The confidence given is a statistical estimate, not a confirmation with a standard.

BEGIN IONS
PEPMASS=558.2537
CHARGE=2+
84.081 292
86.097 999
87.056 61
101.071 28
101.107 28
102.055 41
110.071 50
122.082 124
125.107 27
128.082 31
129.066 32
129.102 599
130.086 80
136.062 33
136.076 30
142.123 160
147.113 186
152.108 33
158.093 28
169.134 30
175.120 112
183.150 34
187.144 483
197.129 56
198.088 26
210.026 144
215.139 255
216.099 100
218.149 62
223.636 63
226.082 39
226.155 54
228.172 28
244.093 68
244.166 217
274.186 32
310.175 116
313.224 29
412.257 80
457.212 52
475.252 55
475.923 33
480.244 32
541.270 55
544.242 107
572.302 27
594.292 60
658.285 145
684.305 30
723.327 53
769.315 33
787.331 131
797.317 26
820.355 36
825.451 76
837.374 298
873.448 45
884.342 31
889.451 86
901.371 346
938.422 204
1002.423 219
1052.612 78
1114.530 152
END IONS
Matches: {"ITNENSM(+15.99)YK": "high"}
Mods: oxidation on M7; Formula: C46H74N12O18S; Monoisotopic mass: 1114.4965 Da; Precursor error: -3.2 ppm; Explained intensity: 71%; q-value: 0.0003; Protein match: Clathrin heavy chain (CHC1, P22137); Location: 939-947; Protein's organism: Saccharomyces cerevisiae; Measured neutral mass: 1114.493 Da
Annotation: 147.113 [y1] | 310.175 [y2] | 457.212 [y3] | 544.242 [y4] | 658.285 [y5] | 787.331 [y6] | 901.371 [y7] | 1002.423 [y8] | 215.139 [b2] | 129.102 [y1-H2O] | 130.086 [y1-NH3] | 480.244 [y4-CH4SO] | 594.292 [y5-CH4SO] | 723.327 [y6-CH4SO] | 769.315 [y6-H2O] | 837.374 [y7-CH4SO] | 884.342 [y7-NH3] | 938.422 [y8-CH4SO] | 197.129 [b2-H2O] | 187.144 [a2] | 198.088 [TN-H2O internal] | 216.099 [TN internal] | 226.082 [NE-H2O internal] | 244.093 [NE internal] | 84.081 [immonium K-NH3] | 86.097 [immonium L/I] | 87.056 [immonium N] | 101.107 [immonium K] | 102.055 [immonium E] | 136.076 [immonium Y]

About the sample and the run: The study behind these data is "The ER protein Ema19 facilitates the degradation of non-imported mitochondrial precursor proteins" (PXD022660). Species in the dataset: Chlamydomonas reinhardtii and Saccharomyces cerevisiae. Experimental condition: material: cell lysate; medium: full medium with 2% glucose; extract: GFP-Trap co-immunoprecipitation, on-bead tryptic digest. Proteolysis: trypsin. MS used: Q Exactive HF. Multiply charged fragments may be listed at their singly charged m/z, since the data were charge-deconvoluted.